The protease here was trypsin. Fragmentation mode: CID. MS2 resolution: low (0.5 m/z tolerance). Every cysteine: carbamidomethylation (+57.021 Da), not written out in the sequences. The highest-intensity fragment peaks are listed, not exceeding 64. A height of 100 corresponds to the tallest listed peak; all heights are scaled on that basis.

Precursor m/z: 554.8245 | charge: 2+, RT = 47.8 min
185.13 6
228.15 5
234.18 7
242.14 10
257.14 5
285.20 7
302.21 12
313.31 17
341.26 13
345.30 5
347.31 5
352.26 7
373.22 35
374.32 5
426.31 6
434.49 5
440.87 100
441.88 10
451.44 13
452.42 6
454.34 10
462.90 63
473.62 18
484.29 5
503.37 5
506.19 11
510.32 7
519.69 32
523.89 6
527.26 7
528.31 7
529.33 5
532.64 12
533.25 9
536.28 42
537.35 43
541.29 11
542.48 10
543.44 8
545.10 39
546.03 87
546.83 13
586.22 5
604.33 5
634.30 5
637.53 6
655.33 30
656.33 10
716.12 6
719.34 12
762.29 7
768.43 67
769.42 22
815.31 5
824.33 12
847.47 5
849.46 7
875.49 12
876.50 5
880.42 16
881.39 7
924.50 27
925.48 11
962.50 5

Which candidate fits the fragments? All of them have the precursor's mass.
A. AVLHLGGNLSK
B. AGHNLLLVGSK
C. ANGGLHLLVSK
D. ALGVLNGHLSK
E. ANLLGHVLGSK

D. The counts of b and y ions that match are 6 for A, 6 for B, 4 for C, 17 for D and 5 for E.

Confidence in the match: 0.99
Identified fragments: 185.13 = b(2); 234.18 = y(2); 242.14 = b(3); 341.26 = b(4); 347.31 = y(3); 426.31 = a(5); 454.34 = b(5); 462.90 = y(9)^2; 484.29 = y(4); 519.69 = y(10)^2; 541.29 = y(5); 546.03 = precursor-H2O^2; 655.33 = y(6); 656.33 = y(6)+i; 762.29 = b(8); 768.43 = y(7); 769.42 = y(7)+i; 847.47 = a(9); 849.46 = y(8)-H2O; 875.49 = b(9); 876.50 = b(9)+i; 924.50 = y(9); 925.48 = y(9)+i; 962.50 = b(10)